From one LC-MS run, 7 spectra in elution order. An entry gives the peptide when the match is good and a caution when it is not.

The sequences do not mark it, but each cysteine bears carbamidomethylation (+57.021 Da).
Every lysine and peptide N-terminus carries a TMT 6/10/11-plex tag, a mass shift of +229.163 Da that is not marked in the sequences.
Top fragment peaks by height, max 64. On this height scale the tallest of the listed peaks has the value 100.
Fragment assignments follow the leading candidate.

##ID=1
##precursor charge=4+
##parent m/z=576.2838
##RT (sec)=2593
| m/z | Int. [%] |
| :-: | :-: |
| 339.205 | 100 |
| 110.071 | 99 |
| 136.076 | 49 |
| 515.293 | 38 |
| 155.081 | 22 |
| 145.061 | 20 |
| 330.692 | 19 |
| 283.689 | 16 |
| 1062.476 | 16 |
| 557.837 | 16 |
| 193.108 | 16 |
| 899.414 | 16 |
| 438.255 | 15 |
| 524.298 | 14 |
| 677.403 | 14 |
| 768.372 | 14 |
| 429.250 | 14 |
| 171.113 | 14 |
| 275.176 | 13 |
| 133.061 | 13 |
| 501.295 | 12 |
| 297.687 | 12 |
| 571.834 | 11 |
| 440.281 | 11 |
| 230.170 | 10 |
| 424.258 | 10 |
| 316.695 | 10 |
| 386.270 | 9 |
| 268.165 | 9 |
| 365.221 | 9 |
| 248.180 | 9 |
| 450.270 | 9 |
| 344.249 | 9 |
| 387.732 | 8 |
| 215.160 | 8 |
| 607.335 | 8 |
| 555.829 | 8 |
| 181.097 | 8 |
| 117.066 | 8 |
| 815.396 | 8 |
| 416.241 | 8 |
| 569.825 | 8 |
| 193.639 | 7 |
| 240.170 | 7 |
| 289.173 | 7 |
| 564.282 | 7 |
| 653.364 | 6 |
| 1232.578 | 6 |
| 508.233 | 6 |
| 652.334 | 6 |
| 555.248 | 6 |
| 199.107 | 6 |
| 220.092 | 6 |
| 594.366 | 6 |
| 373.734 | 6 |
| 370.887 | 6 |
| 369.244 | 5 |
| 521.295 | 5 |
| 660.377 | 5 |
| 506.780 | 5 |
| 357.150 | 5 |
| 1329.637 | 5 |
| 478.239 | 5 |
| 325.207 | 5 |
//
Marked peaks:
H immonium: 110.07
internal-SG-CO: 117.07
y2: 133.06
Y immonium: 136.08
internal-SG: 145.06
internal-PG: 155.08
internal-GI: 171.11
internal-PT-H2O: 181.10
b1²⁺: 193.64
internal-PT: 199.11
y3: 220.09
cleaved tag: 230.17
internal-PGI: 268.17
b3-NH3²⁺: 289.17
b3²⁺: 297.69
b4-H3PO4²⁺: 339.21
y4: 357.15
b1: 386.27
b5-H3PO4²⁺: 387.73
b6-H3PO4²⁺: 438.26
b2-NH3: 440.28
b6-H2O²⁺: 478.24
internal-YMGR: 508.23
b8-H3PO4²⁺: 515.29
y6: 555.25
b8²⁺: 564.28
b9-H3PO4²⁺: 571.83
b3: 594.37
b10-H3PO4²⁺: 653.36
b4-H3PO4: 677.40
y8: 768.37
y9: 899.41
y10: 1062.48
y12: 1232.58
y13: 1329.64
Shortlist:
* RAHT[Phospho]PTPGIYMGRPTHSGG: 0.99
Monoisotopic mass: 2301.1041 Da
Error: +0.9 ppm
Cleavages seen: 12 of 18
Species: Homo sapiens
Observed mass: 2301.106 Da
Termini: one end was not made by the enzyme
Order not shown by the fragments: A2-H3, T4-T6, G12-R13, P14-T15

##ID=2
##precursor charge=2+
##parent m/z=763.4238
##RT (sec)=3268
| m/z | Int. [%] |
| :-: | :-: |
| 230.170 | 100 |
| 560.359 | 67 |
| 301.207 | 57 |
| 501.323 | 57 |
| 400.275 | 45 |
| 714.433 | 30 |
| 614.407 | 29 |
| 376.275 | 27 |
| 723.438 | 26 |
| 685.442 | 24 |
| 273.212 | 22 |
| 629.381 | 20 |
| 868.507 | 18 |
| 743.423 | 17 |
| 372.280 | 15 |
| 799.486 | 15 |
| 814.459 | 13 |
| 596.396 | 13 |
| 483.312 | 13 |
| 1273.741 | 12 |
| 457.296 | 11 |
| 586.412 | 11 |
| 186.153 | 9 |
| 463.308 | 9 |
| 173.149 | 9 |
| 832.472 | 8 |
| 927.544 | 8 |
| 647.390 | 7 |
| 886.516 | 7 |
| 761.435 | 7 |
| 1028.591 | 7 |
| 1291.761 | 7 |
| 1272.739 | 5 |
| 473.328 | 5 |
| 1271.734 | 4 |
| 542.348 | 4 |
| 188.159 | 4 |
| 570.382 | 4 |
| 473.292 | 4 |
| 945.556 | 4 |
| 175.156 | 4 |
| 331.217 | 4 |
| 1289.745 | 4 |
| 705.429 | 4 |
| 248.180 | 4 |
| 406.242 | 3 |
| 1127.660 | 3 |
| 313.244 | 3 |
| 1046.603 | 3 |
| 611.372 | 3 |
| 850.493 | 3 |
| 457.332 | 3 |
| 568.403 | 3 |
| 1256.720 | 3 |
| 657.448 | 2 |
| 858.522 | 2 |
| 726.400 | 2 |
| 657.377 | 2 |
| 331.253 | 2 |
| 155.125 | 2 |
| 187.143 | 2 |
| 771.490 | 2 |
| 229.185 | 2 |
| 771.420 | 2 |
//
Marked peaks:
cleaved tag: 230.17
a1: 273.21
b1: 301.21
a2: 372.28
y1: 376.28
b2: 400.28
y2: 463.31
a3: 473.33
b3-H2O: 483.31
b3: 501.32
y3-H2O: 542.35
y3: 560.36
a4: 586.41
b4-H2O: 596.40
b4: 614.41
y4-H3PO4: 629.38
a5: 657.45
b5: 685.44
precursor-H3PO4²⁺: 714.43
y5-H3PO4: 743.42
a6: 771.49
b6: 799.49
y6-H3PO4: 814.46
b7-H3PO4: 868.51
y7-H3PO4: 927.54
y8-H3PO4: 1028.59
y9-H3PO4: 1127.66
Shortlist:
* AVTIANS[Phospho]PSK: 0.99
Monoisotopic mass: 1524.8319 Da
Error: +0.8 ppm
Cleavages seen: 9 of 9
Species: Homo sapiens
Observed mass: 1524.833 Da
Order not shown by the fragments: none

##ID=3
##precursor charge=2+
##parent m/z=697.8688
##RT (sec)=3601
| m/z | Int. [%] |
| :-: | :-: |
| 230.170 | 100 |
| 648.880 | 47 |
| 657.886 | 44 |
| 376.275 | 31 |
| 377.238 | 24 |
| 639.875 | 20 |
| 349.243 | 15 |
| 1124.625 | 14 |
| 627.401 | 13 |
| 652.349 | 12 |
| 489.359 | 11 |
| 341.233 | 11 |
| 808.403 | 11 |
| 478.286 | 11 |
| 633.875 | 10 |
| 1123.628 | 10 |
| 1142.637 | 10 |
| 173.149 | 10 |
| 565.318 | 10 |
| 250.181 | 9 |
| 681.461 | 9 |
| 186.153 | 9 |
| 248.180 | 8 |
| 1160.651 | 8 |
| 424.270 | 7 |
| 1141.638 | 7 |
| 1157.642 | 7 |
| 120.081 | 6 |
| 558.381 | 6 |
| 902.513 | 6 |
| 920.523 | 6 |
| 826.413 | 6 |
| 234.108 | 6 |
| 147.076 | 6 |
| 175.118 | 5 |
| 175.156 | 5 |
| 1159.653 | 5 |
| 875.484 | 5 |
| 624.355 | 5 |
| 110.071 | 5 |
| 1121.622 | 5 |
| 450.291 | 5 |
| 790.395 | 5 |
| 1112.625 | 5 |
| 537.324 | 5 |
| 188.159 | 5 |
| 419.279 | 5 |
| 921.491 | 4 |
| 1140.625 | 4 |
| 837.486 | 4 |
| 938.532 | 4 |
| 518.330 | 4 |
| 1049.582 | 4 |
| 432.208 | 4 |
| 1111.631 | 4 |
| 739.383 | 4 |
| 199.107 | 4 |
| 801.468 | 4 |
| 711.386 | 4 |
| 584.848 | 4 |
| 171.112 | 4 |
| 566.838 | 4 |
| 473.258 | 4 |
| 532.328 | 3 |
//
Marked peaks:
F immonium: 120.08
cleaved tag: 230.17
a1: 349.24
y1: 376.28
b1: 377.24
a2: 450.29
b2: 478.29
y2: 489.36
a3: 537.32
y3-H3PO4: 558.38
b3: 565.32
a4: 624.36
precursor-H3PO4²⁺: 648.88
b4: 652.35
a5: 711.39
b5: 739.38
b6-H3PO4: 808.40
y7-H3PO4: 920.52
b7-H3PO4: 921.49
Shortlist:
* FTSSSS[Phospho]IK: 0.95
Monoisotopic mass: 1393.7260 Da
Error: -2.1 ppm
Cleavages seen: 7 of 7
Species: Homo sapiens
Observed mass: 1393.723 Da
Termini: one end was not made by the enzyme
Order not shown by the fragments: none

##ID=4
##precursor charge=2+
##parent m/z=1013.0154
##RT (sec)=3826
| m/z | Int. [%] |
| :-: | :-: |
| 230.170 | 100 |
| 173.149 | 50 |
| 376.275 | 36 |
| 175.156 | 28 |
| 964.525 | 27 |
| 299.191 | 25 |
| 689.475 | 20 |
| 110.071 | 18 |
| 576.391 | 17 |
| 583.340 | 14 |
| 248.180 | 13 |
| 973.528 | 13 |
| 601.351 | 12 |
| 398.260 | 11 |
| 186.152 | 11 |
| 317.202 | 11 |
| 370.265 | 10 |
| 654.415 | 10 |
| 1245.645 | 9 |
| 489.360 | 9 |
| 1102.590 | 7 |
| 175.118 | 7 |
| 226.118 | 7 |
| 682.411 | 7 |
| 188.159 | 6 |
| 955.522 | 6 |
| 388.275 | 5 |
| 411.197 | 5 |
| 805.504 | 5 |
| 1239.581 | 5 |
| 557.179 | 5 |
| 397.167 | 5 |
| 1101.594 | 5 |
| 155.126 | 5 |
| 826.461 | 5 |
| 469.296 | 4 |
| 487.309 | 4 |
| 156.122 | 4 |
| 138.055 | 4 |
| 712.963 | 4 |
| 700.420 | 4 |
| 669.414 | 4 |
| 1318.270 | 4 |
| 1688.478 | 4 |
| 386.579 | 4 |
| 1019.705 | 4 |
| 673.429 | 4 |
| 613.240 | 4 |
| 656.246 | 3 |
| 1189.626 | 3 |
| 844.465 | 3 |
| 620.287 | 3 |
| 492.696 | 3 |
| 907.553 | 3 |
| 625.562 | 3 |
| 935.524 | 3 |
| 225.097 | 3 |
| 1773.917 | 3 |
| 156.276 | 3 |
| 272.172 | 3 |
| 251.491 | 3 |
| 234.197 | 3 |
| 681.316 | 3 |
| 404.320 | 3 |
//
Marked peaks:
H immonium: 110.07
cleaved tag: 230.17
y1: 376.28
b1: 397.17
b2-H3PO4: 398.26
b3-H3PO4: 469.30
y2: 489.36
y3: 576.39
b4-H3PO4: 583.34
b4: 681.32
b5-H3PO4: 682.41
y4: 689.48
b7-H3PO4: 826.46
y6: 964.53
y7: 1101.59
y9: 1245.65
Shortlist:
* S[Phospho]VANVGSHCDLSLK: 0.99
Monoisotopic mass: 2024.0168 Da
Error: -0.3 ppm
Cleavages seen: 9 of 13
Species: Homo sapiens
Observed mass: 2024.016 Da
Termini: one end was not made by the enzyme
Order not shown by the fragments: V2-N4, G6-S7, C9-D10

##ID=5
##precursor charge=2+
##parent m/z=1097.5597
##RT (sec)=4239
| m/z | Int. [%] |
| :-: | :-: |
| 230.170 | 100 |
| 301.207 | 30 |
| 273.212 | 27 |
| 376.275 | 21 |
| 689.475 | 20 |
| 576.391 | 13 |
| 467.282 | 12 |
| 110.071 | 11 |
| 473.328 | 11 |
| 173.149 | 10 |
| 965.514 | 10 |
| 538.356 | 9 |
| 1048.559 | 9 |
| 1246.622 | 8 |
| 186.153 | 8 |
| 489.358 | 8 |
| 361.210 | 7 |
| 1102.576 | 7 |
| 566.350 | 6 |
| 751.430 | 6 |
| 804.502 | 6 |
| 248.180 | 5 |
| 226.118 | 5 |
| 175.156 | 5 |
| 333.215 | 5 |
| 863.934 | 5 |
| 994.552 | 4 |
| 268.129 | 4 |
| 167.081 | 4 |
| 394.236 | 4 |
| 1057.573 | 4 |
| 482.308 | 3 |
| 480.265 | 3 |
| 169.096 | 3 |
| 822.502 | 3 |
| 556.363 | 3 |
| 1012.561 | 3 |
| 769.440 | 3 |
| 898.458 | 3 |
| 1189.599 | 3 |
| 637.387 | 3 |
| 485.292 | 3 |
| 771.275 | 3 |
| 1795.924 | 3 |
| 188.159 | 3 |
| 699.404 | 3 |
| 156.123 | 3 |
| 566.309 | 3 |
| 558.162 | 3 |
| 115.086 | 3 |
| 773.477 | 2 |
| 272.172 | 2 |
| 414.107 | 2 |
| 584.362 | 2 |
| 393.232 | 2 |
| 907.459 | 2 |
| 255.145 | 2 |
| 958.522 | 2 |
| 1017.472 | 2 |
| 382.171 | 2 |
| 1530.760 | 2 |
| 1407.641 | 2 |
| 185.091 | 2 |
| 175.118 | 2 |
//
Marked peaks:
H immonium: 110.07
cleaved tag: 230.17
a1: 273.21
b1: 301.21
y1: 376.28
b3-H2O: 467.28
b3: 485.29
y2: 489.36
a4: 556.36
b10-H3PO4²⁺: 566.31
b4-H2O: 566.35
y3: 576.39
b4: 584.36
b5-H2O: 637.39
y4: 689.48
b6-H2O: 751.43
b6: 769.44
y5: 804.50
b9-H3PO4: 994.55
y10-NH3: 1407.64
Shortlist:
* APSVANVGS[Phospho]HCDLSLK picked at isotope +1: 0.85
* APS[Phospho]VANVGSHCDLSLK picked at isotope +1: 0.15
Positional isomers that this scan does not fully resolve.
Monoisotopic mass: 2192.1066 Da
Cleavages seen: 9 of 15
Species: Homo sapiens
Observed mass: 2193.105 Da (M+1 peak)
Order not shown by the fragments: P2-S3, A5-N6, V7-C11

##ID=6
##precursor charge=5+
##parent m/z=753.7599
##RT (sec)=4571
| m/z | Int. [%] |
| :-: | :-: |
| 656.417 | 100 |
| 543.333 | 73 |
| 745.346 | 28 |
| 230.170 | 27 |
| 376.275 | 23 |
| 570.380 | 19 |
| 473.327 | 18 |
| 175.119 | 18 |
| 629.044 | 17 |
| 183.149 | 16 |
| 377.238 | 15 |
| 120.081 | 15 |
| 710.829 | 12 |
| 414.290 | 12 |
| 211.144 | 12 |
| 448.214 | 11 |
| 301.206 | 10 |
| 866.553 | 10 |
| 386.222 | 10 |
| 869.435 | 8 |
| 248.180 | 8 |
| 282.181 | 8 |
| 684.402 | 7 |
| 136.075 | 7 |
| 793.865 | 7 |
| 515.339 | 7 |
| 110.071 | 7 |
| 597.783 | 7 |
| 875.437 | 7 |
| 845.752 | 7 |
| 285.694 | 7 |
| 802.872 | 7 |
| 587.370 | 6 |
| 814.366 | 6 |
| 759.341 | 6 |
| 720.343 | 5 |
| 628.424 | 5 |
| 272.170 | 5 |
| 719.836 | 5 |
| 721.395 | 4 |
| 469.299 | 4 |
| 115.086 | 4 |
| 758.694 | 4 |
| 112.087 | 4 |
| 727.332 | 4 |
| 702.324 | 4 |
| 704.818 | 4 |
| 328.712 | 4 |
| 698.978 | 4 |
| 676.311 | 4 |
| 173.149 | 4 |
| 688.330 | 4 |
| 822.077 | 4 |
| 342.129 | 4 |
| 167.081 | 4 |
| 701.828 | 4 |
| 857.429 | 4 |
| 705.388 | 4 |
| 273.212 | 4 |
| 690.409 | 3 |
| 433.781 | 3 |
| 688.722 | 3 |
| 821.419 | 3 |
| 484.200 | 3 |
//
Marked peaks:
H immonium: 110.07
R-NH3 immonium: 112.09
y1: 175.12
internal-LP-CO: 183.15
internal-LP: 211.14
cleaved tag: 230.17
a1: 273.21
internal-PLA: 282.18
b1: 301.21
b2: 414.29
y4: 448.21
a3: 515.34
b3: 543.33
y11-H3PO4²⁺: 597.78
a4: 628.42
b4: 656.42
internal-PRPRT[Phospho]: 688.33
y13-H3PO4²⁺: 710.83
y7-H2O: 727.33
y7: 745.35
y15-H3PO4²⁺: 802.87
y8-H3PO4: 814.37
b6: 866.55
Shortlist:
* ALELPLAAS[Phospho]SIPRPRT[Phospho]PSPESHRS[Phospho]PAEGSER: 0.30
* ALELPLAASS[Phospho]IPRPRT[Phospho]PSPESHRS[Phospho]PAEGSER: 0.20
* ALELPLAASSIPRPRT[Phospho]PS[Phospho]PESHRS[Phospho]PAEGSER: 0.10
* ALELPLAAS[Phospho]SIPRPRTPS[Phospho]PESHRS[Phospho]PAEGSER: 0.10
Positional isomers that this scan does not fully resolve.
Observed mass: 3763.763 Da

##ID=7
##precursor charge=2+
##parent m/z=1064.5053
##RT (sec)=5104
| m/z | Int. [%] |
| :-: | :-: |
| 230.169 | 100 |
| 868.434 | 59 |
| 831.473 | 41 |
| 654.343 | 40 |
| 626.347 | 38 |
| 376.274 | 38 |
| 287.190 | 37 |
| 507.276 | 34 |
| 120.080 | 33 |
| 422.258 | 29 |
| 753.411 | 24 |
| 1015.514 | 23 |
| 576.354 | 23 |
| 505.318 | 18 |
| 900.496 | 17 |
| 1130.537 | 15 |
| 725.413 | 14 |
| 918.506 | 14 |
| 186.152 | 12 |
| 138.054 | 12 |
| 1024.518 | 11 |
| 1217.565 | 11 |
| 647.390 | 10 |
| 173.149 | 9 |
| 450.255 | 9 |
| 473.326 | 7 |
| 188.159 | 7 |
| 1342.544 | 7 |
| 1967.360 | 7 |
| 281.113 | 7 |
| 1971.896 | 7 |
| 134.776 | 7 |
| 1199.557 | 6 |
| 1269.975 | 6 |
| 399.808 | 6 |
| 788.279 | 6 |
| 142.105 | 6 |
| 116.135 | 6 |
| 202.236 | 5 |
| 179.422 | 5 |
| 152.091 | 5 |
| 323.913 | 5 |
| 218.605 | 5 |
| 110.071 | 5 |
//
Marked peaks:
F immonium: 120.08
cleaved tag: 230.17
b1: 287.19
y1: 376.27
a2: 422.26
b2: 450.26
y2: 505.32
b3: 507.28
y3: 576.35
a4: 626.35
y4: 647.39
b4: 654.34
a5: 725.41
b5: 753.41
b6: 868.43
y7-H3PO4: 900.50
b7: 1015.51
b8: 1130.54
b9-H2O: 1199.56
b9: 1217.57
Shortlist:
* GYGFVDFDSPS[Phospho]AAQ[Deamidated]K: 0.90
Monoisotopic mass: 2126.9967 Da
Error: -0.3 ppm
Cleavages seen: 13 of 14
Species: Homo sapiens
Observed mass: 2126.996 Da
Order not shown by the fragments: P10-S11

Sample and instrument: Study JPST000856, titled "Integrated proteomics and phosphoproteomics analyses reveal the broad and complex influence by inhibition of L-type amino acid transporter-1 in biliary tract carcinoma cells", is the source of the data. The sample comes from Homo sapiens. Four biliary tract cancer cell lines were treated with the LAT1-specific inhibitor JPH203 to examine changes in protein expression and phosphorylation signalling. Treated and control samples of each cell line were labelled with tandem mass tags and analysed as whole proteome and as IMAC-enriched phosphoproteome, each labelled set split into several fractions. Recorded for this sample: strain: HuCCT1; material: biliary tract cancer cells; extract: IMAC phosphopeptide enrichment. Proteolysis was carried out with trypsin. Acquisition instrument: Q Exactive.